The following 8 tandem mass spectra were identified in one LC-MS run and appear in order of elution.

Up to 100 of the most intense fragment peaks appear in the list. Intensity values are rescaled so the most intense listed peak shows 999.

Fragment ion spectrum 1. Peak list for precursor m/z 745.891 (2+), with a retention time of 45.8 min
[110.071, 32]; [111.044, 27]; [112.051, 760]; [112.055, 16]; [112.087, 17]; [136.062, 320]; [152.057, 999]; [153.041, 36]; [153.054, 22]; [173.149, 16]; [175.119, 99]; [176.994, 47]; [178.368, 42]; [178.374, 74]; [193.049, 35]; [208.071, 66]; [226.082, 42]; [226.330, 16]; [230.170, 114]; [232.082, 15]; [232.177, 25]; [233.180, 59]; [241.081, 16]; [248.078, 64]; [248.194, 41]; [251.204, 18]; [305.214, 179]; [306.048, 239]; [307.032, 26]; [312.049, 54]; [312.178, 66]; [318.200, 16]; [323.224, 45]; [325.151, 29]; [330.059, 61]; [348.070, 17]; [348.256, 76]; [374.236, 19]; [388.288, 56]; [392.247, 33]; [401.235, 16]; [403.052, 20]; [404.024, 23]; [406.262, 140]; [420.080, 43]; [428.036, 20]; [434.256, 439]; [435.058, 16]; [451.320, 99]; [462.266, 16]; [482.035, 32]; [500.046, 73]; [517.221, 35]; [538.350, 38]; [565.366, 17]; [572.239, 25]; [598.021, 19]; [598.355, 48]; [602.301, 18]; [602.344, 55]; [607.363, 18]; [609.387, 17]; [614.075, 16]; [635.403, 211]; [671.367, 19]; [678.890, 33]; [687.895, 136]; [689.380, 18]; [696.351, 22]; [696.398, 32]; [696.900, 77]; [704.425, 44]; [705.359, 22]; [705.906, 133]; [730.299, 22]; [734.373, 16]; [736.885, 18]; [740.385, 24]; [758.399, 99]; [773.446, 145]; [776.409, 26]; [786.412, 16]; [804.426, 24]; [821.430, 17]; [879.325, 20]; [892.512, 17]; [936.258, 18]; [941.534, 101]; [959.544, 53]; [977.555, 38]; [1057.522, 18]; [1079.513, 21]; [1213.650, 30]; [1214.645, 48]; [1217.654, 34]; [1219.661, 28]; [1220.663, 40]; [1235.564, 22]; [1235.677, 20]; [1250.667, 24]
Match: [TMTpro]-EPASS[Phospho]PSK[TMTpro] (confidence 98%)
Chemical formula: C49[13C]14H106N11[15N]4O23P
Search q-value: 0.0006
Marked peaks: 451.320 -> y1, 538.350 -> y2, 635.403 -> y3, 1057.522 -> y7, 434.256 -> b1, 602.344 -> b3, 689.380 -> b4, 704.425 -> y4-H3PO4, 959.544 -> y7-H3PO4, 671.367 -> b4-H2O, 758.399 -> b5-H3PO4, 406.262 -> a1, 696.900 -> prec-H3PO4^2, 736.885 -> prec-H2O^2, 305.214 -> tag ion

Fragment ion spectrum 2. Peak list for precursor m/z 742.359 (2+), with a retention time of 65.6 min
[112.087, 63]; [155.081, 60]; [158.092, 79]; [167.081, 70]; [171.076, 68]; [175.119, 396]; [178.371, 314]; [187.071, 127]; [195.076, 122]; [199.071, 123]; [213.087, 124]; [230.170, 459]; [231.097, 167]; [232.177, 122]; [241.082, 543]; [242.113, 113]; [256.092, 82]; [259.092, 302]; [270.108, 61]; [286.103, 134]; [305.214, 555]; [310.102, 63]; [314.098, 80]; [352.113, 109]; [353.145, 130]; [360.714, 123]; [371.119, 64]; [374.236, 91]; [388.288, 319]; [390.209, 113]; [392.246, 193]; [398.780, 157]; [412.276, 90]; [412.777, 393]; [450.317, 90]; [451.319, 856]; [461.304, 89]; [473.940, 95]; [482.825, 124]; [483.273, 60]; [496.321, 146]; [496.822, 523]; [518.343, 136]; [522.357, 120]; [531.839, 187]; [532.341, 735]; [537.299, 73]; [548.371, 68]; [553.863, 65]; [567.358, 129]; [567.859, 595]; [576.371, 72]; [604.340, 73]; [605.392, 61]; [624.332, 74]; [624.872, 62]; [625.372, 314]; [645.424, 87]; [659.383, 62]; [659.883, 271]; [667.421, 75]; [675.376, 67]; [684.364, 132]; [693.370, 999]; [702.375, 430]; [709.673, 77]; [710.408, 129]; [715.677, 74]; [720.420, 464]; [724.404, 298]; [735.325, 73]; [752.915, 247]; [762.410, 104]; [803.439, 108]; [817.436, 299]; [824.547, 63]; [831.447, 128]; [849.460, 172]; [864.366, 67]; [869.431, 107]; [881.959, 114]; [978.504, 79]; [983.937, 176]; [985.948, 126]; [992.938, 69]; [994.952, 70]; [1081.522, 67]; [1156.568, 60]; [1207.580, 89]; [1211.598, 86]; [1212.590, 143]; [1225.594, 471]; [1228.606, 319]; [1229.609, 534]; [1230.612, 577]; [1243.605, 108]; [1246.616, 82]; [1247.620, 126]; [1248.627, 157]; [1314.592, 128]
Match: [TMTpro]-SYS[Phospho]SASLASAR (confidence 85%)
Chemical formula: C53[13C]7H100N15[15N]2O24P
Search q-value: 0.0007
Marked peaks: 175.119 -> y1, 604.340 -> y6, 675.376 -> y7, 762.410 -> y8, 392.246 -> b1, 158.092 -> y1-NH3, 537.299 -> b2-H2O, 624.332 -> b3-H3PO4, 869.431 -> b6-H3PO4, 693.370 -> prec-H3PO4^2, 112.087 -> imm R-NH3, 305.214 -> tag ion

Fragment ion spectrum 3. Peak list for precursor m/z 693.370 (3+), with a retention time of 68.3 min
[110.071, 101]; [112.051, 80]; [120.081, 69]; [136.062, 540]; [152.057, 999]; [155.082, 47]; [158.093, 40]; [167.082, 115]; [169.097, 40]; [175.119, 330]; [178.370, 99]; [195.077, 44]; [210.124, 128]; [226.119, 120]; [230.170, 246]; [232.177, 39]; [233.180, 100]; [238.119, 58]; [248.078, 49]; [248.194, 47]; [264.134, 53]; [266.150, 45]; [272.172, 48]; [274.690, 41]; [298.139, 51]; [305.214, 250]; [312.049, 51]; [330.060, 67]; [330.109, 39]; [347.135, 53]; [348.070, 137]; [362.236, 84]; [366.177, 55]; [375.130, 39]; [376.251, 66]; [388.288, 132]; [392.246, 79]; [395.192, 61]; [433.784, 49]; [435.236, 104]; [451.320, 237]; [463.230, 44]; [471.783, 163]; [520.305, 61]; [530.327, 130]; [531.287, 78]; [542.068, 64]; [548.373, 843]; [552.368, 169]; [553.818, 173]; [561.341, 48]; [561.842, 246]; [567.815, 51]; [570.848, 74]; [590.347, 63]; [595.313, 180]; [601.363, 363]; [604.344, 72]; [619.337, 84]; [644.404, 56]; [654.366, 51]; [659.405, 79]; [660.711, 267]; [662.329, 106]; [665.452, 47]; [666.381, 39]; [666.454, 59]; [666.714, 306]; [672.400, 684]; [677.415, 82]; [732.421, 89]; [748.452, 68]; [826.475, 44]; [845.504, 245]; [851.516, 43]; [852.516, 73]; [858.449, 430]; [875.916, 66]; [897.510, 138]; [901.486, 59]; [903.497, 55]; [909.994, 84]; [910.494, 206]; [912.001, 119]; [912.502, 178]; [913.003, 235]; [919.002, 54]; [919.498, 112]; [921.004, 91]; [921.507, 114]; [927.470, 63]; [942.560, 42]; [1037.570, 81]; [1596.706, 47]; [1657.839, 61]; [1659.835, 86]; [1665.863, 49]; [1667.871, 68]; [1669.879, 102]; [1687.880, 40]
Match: [TMTpro]-GPAAAPGAAS[Phospho]PPAEPK[TMTpro] isolated at M+1 (confidence 90%)
Chemical formula: C77[13C]14H148N19[15N]4O29P
Marked peaks: 451.320 -> y1, 548.373 -> y2, 274.690 -> y2^2, 677.415 -> y3, 748.452 -> y4, 845.504 -> y5, 942.560 -> y6, 471.783 -> y6^2, 362.236 -> b1, 530.327 -> b3, 601.363 -> b4, 672.400 -> b5, 826.475 -> b7, 897.510 -> b8, 659.405 -> y3-H2O, 654.366 -> y11-H3PO4^2, 1037.570 -> b10-H3PO4, 644.404 -> a5, 226.119 -> int APG, 266.150 -> int PPA, 298.139 -> int PAE, 395.192 -> int PPAE, 305.214 -> tag ion

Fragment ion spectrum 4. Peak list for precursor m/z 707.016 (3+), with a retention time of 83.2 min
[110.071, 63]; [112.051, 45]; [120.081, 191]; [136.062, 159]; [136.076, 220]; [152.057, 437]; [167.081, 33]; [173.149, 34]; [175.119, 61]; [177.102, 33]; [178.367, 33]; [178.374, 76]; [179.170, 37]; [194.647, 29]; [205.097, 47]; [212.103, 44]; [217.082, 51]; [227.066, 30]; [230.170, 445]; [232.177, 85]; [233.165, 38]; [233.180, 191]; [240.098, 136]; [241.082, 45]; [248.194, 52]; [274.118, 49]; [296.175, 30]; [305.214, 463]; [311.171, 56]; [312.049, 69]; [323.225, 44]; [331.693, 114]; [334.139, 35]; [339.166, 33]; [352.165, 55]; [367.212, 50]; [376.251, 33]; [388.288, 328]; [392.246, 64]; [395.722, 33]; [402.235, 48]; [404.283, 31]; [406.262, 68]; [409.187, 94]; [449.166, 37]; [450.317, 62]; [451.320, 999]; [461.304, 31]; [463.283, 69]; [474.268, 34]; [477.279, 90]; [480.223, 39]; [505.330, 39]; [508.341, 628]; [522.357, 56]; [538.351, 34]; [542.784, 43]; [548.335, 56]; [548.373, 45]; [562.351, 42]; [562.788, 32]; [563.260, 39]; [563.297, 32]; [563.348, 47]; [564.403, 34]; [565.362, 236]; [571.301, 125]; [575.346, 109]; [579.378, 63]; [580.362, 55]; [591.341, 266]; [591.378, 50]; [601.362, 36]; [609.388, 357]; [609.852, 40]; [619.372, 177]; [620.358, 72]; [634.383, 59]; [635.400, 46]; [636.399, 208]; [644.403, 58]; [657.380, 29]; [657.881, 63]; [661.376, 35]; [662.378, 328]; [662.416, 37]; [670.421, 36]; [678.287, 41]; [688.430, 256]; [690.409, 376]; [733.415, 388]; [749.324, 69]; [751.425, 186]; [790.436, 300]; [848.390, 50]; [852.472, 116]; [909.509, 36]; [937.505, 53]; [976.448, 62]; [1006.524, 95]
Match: [TMTpro]-TGQAAGFS[Phospho]YTDANK[TMTpro] (confidence 90%); [TMTpro]-TGQAAGFSY[Phospho]TDANK[TMTpro] (confidence 10%)
These differ only in where the modification sits.
Chemical formula: C77[13C]14H142N19[15N]4O32P
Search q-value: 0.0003
Marked peaks, assuming the first: 451.320 -> y1, 565.362 -> y2, 636.399 -> y3, 751.425 -> y4, 852.472 -> y5, 406.262 -> b1, 463.283 -> b2, 591.341 -> b3, 662.378 -> b4, 733.415 -> b5, 790.436 -> b6, 937.505 -> b7, 548.335 -> y2-NH3, 619.372 -> y3-NH3, 367.212 -> y4-H2O^2, 542.784 -> y7-H3PO4^2, 848.390 -> y13-H2O^2, 1006.524 -> b8-H3PO4, 563.348 -> a3, 634.383 -> a4, 909.509 -> a7, 120.081 -> imm F, 136.076 -> imm Y, 305.214 -> tag ion

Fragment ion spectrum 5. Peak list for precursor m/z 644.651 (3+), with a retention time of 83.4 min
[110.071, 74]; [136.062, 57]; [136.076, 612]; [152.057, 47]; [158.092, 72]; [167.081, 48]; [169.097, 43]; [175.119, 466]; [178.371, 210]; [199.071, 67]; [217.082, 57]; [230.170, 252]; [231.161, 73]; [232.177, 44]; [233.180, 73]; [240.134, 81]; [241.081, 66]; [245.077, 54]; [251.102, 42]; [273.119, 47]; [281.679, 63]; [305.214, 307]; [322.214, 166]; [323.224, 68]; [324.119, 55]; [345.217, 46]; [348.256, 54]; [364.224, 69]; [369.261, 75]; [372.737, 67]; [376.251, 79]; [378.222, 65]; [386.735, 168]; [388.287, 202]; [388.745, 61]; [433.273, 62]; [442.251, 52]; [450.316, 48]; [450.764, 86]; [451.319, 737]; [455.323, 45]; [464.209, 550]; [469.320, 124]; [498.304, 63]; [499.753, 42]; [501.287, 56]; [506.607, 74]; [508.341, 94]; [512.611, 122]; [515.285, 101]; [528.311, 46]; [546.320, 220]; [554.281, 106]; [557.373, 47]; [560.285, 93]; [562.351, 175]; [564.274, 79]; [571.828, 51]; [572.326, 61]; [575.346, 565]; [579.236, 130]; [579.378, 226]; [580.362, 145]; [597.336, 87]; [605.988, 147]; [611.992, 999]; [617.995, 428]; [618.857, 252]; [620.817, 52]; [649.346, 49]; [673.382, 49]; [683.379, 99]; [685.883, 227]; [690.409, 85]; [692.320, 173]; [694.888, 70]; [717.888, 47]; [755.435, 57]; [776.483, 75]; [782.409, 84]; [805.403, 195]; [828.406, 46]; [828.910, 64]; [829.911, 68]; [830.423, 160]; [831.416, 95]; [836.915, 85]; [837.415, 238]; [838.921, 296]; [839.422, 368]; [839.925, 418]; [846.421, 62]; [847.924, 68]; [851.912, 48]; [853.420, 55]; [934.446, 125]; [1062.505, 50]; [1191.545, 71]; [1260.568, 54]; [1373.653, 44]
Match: [TMTpro]-RLS[Phospho]EQELLDSSDR (confidence 99%)
Chemical formula: C70[13C]7H132N21[15N]2O32P
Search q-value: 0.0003
Marked peaks: 175.119 -> y1, 464.209 -> y4, 579.236 -> y5, 692.320 -> y6, 805.403 -> y7, 934.446 -> y8, 1062.505 -> y9, 1191.545 -> y10, 231.161 -> b1^2, 499.753 -> b5^2, 564.274 -> b6^2, 620.817 -> b7^2, 158.092 -> y1-NH3, 273.119 -> y2-NH3, 1260.568 -> y11-H3PO4, 1373.653 -> y12-H3PO4, 557.373 -> b2-NH3, 322.214 -> b3-H3PO4^2, 853.420 -> b4-NH3, 386.735 -> b4-H3PO4^2, 450.764 -> b5-H3PO4^2, 515.285 -> b6-H3PO4^2, 571.828 -> b7-H3PO4^2, 685.883 -> b9-H3PO4^2, 830.423 -> b12-H3PO4^2, 611.992 -> prec-H3PO4^3, 305.214 -> tag ion, 572.326 -> b7-H3PO4^2 iso1

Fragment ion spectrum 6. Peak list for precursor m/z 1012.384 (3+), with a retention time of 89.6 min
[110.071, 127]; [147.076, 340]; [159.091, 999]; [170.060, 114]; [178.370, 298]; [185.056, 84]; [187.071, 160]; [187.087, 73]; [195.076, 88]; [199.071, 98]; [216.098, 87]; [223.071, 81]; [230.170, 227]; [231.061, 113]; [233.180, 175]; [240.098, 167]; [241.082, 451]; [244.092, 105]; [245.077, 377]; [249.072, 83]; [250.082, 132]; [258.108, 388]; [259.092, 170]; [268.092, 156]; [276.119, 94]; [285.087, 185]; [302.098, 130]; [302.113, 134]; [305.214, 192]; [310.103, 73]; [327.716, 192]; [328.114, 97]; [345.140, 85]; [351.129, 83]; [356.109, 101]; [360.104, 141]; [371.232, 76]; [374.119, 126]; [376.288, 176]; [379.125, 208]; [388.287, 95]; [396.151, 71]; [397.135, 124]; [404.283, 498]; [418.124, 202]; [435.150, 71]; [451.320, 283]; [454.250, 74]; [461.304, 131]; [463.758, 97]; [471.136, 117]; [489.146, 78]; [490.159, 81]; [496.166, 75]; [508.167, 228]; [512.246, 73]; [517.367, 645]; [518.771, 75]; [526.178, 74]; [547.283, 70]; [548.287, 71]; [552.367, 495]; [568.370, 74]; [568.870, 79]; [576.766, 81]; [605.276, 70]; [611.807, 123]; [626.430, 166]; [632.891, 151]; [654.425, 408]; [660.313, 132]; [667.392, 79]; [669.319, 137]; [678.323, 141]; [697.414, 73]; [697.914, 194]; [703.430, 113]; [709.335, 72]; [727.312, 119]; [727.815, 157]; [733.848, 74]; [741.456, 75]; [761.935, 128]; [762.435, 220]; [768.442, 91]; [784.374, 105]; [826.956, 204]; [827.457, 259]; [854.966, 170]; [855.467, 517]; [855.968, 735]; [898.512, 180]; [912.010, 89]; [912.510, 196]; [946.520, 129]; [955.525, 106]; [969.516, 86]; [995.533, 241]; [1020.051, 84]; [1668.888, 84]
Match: [TMTpro]-VIHSS[Phospho]DEGEDQTGEDEEDDEWDD (confidence 90%)
Chemical formula: C113[13C]7H173N28[15N]2O60P
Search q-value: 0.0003
Marked peaks: 249.072 -> y2, 435.150 -> y3, 404.283 -> b1, 517.367 -> b2, 654.425 -> b3, 327.716 -> b3^2, 741.456 -> b4, 371.232 -> b4^2, 512.246 -> b6^2, 576.766 -> b7^2, 605.276 -> b8^2, 727.312 -> b10^2, 231.061 -> y2-H2O, 678.323 -> b10-H3PO4^2, 376.288 -> a1, 626.430 -> a3, 302.098 -> int DEG, 345.140 -> int DQT, 356.109 -> int EDE-H2O, 360.104 -> int EDD, 374.119 -> int EDE, 489.146 -> int DEED, 110.071 -> imm H, 159.091 -> imm W, 305.214 -> tag ion, 727.815 -> b10^2 iso1

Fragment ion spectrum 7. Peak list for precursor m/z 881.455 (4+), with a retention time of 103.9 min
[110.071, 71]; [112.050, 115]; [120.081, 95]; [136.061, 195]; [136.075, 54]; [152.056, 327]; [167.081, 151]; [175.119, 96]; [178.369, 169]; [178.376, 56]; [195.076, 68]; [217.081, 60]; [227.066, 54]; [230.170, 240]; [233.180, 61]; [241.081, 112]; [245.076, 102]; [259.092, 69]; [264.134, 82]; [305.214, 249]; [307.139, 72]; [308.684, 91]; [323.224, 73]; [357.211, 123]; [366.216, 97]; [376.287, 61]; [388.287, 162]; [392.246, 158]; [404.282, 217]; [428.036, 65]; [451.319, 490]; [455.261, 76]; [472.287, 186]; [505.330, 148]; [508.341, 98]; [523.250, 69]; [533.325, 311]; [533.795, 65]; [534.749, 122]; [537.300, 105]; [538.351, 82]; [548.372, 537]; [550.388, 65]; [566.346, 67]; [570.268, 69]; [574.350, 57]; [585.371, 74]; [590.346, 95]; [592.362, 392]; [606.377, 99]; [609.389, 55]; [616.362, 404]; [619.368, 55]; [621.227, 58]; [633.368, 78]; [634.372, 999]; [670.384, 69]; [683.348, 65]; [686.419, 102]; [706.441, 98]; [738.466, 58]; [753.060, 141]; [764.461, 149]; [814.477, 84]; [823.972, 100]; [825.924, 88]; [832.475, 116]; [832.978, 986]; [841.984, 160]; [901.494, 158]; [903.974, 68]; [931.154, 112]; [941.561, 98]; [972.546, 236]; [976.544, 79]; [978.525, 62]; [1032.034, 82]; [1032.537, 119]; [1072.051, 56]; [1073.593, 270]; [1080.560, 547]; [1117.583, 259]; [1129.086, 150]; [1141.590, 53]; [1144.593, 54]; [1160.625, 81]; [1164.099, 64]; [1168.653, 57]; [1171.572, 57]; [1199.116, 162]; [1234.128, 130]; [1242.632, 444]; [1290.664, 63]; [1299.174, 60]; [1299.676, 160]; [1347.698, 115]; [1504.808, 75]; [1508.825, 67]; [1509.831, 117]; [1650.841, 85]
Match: [TMTpro]-VETPPLSAS[Phospho]PPQQRPPGPGTGDSAQTLPSLR (confidence 85%); [TMTpro]-VETPPLS[Phospho]ASPPQQRPPGPGTGDSAQTLPSLR (confidence 10%)
These differ only in where the modification sits.
Chemical formula: C143[13C]7H246N41[15N]2O52P
Marked peaks, assuming the first: 175.119 -> y1, 472.287 -> y4, 585.371 -> y5, 686.419 -> y6, 814.477 -> y7, 972.546 -> y9, 1144.593 -> y11, 1650.841 -> y17, 825.924 -> y17^2, 903.974 -> y18^2, 1032.034 -> y20^2, 1080.560 -> y21^2, 1129.086 -> y22^2, 753.060 -> y22^3, 404.282 -> b1, 533.325 -> b2, 634.372 -> b3, 941.561 -> b6, 455.261 -> y4-NH3, 1072.051 -> y21-NH3^2, 1199.116 -> y24-H3PO4^2, 1242.632 -> y25-H3PO4^2, 1299.174 -> y26-H3PO4^2, 1347.698 -> y27-H3PO4^2, 616.362 -> b3-H2O, 1168.653 -> b9-H3PO4, 376.287 -> a1, 505.330 -> a2, 606.377 -> a3, 305.214 -> tag ion, 1032.537 -> y20^2 iso1, 1299.676 -> y26-H3PO4^2 iso1

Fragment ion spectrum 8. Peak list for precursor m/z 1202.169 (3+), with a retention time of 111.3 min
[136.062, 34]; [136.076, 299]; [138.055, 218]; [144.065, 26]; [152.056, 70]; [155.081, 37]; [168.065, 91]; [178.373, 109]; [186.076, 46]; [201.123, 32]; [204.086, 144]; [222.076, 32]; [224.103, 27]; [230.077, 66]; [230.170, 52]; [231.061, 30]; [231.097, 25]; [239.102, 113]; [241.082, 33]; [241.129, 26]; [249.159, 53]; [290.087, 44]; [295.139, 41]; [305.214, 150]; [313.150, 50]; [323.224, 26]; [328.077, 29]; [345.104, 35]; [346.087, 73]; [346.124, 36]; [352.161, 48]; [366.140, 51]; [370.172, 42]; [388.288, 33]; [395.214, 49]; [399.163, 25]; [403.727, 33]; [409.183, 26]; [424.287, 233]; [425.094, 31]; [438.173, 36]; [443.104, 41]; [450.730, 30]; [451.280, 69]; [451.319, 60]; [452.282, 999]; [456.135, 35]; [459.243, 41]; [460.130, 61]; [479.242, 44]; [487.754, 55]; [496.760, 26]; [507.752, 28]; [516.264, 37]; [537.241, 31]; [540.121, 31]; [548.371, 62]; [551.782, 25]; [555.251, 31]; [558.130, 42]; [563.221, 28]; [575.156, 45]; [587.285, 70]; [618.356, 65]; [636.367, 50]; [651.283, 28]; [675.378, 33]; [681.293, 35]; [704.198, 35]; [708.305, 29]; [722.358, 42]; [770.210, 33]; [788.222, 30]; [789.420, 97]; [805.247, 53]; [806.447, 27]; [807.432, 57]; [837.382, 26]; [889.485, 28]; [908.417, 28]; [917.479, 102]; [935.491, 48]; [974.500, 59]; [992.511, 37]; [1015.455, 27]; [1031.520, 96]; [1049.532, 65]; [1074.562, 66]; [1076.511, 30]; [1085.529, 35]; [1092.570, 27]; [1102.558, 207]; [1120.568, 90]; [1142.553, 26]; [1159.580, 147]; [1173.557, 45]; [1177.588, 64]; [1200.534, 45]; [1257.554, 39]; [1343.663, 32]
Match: [TMTpro]-FPS[Phospho]GNQGGAGPSQGSGGGTGGSVYTEDNDDDLYG (confidence 90%)
Chemical formula: C140[13C]7H216N39[15N]2O63P
Marked peaks: 239.102 -> y2, 452.282 -> b1, 1015.455 -> b6, 1200.534 -> b9, 1257.554 -> b10, 618.356 -> b3-H3PO4, 675.378 -> b4-H3PO4, 789.420 -> b5-H3PO4, 917.479 -> b6-H3PO4, 974.500 -> b7-H3PO4, 1031.520 -> b8-H3PO4, 1102.558 -> b9-H3PO4, 1159.580 -> b10-H3PO4, 1343.663 -> b12-H3PO4, 424.287 -> a1, 295.139 -> int PSQ-H2O, 313.150 -> int PSQ, 345.104 -> int DND, 346.087 -> int DDD, 346.124 -> int TED, 370.172 -> int GPSQ, 460.130 -> int DNDD, 136.076 -> imm Y, 305.214 -> tag ion

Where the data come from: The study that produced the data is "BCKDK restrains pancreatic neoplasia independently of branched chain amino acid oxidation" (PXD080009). Sample species: Mus musculus. Pancreas ground under liquid nitrogen, lysed with SDC, S-trap tryptic digestion, TMTpro 16-plex labelling, Fe-NTA phosphopeptide enrichment, nanoLC Orbitrap Fusion Lumos with FAIMS, DDA hrMS2. Digestion: trypsin. For these measurements the instrument was Orbitrap Fusion Lumos and fragmentation was done by HCD.